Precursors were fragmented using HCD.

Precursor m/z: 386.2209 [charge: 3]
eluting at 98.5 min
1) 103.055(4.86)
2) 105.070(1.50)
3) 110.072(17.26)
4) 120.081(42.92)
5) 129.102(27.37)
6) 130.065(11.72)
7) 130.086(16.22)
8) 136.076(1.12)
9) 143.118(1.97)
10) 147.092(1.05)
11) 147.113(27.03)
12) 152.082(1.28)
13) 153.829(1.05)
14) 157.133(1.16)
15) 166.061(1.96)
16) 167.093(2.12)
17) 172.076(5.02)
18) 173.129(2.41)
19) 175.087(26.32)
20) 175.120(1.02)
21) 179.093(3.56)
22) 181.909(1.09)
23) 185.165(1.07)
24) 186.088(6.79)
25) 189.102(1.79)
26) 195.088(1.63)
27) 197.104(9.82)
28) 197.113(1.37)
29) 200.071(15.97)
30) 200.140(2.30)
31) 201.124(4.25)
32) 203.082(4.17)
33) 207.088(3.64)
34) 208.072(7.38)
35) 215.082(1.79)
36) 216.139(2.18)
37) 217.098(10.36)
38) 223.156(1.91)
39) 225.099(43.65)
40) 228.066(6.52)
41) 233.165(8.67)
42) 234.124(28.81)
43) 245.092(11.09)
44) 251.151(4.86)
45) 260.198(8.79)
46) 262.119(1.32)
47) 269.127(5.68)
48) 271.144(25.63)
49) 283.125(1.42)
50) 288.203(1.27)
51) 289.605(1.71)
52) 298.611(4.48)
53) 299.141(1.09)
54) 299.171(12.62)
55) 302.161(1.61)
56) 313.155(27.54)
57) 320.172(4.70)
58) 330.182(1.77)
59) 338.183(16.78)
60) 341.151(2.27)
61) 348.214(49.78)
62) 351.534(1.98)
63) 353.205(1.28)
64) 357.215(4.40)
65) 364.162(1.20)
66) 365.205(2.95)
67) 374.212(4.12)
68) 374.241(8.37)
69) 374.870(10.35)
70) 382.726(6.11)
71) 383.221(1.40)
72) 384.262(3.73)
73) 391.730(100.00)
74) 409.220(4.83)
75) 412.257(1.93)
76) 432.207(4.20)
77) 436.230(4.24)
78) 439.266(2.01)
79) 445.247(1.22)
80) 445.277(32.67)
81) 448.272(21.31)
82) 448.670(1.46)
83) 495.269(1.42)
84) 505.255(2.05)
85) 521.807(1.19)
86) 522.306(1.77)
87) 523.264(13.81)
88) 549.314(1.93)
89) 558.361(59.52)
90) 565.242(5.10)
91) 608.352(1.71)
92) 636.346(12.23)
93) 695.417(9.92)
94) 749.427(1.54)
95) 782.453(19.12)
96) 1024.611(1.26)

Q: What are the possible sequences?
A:
- NFISHLANIK	0.99

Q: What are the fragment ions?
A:
imm H 110.072
imm F 120.081
y1-H2O 129.102
y1-NH3 130.086
y1 147.113
internal IS-CO 173.129
internal AN 186.088
internal SH-CO 197.104
internal IS 201.124
internal SH-H2O 207.088
internal HL-CO 223.156
internal SH 225.099
a2 234.124
b2-NH3 245.092
internal HL 251.151
y2 260.198
b2 262.119
internal LAN 299.171
internal ISH-H2O 320.172
internal ISH 338.183
y6²⁺ 348.214
y3-NH3 357.215
y3 374.241
y7-H2O²⁺ 382.726
y7-NH3²⁺ 383.221
y7²⁺ 391.730
internal SHLA 409.220
internal LANI 412.257
internal HLAN 436.230
y8-H2O²⁺ 439.266
y4 445.277
y8²⁺ 448.272
y9²⁺ 521.807
y5 558.361
y6 695.417
y7 782.453

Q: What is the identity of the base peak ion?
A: What appears at m/z 391.730 is y7²⁺, namely the last 7 residues (SHLANIK), charge 2+.